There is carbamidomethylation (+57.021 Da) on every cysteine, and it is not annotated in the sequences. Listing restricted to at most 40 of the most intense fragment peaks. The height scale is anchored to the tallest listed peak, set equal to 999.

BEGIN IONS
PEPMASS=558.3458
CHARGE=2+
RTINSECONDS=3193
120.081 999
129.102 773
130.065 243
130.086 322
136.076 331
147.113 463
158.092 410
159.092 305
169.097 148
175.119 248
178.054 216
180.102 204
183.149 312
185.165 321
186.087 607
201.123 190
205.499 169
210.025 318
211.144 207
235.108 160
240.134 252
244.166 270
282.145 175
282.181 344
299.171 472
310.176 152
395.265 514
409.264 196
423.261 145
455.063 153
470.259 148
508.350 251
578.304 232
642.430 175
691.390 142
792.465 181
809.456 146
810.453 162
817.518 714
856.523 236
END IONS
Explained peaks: y1-H2O (129.10), y1-NH3 (130.09), immonium Y (136.08), y1 (147.11), a2 (158.09), b2 (186.09), b3-NH3 (282.15), ALP internal (282.18), b3 (299.17), y2 (310.18), LPAL internal (395.27), y7 2+ (409.26), y3 (423.26), PALLI internal (508.35), y7 (817.52)
Best match: NALPALLIYK
Reliability: almost certain
Elemental formula: C54H90N12O13
Theoretical neutral mass: 1114.6750 Da
Precursor error: +1.8 ppm
Intensity explained: 49%
Bonds covered: 5 of 9
Organism: Homo sapiens
Precursor neutral mass: 1114.677 Da
Residues whose order the peaks leave open: N1-A2, P4-L7

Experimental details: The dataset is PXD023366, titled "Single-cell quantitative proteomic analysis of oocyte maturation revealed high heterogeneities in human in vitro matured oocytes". Sample source (organism): Homo sapiens. The protease used was trypsin. Tandem mass spectra were obtained on Q Exactive HF by means of HCD fragmentation.